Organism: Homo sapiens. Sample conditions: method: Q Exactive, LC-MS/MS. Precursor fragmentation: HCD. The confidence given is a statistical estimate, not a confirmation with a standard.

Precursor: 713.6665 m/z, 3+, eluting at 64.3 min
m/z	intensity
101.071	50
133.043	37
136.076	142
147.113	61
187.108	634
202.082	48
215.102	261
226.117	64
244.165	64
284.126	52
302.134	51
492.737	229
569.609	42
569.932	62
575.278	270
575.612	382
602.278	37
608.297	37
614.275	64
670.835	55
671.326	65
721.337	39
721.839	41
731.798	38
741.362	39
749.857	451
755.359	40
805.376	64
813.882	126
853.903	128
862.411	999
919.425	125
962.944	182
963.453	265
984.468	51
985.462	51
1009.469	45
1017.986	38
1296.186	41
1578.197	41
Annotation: 984.47 (y8), 492.74 (y8++), 614.28 (y10++ +QD), 721.34 (y12++ +TL), 749.86 (y13++ +G), 813.88 (y14++ +Q), 862.41 (y15++ +P), 919.43 (y16++ +N), 962.94 (y17++ +S), 215.10 (b2 +DV), 302.13 (b3 +S), 805.38 (y14-NH3++), 853.90 (y15-NH3++), 284.13 (b3-H2O), 187.11 (a2), 202.08 (int(SN)), 226.12 (int(PQ)), 101.07 (imm. Q), 133.04 (imm. C(cam)), 721.84 (y12++ iso1), 963.45 (y17++ iso1), 985.46 (y8 iso1)
Match: DVSNPQGTLQDGTSRFTC(cam)R (prob. 99%)
Modified residues: carbamidomethylation on C18 | Formula: C86H139N29O33S | Calculated mass: 2137.9811 Da | Precursor mass error: -1.6 ppm | Matched intensity: 73% | Source protein: Alcohol dehydrogenase 1A (ADH1A, P07327) | Position in protein: 116-134 | Organism: Homo sapiens | Observed mass: 2137.978 Da | Order taken from the database: D1-V2, T8-L9, Q10-D11, G12-R19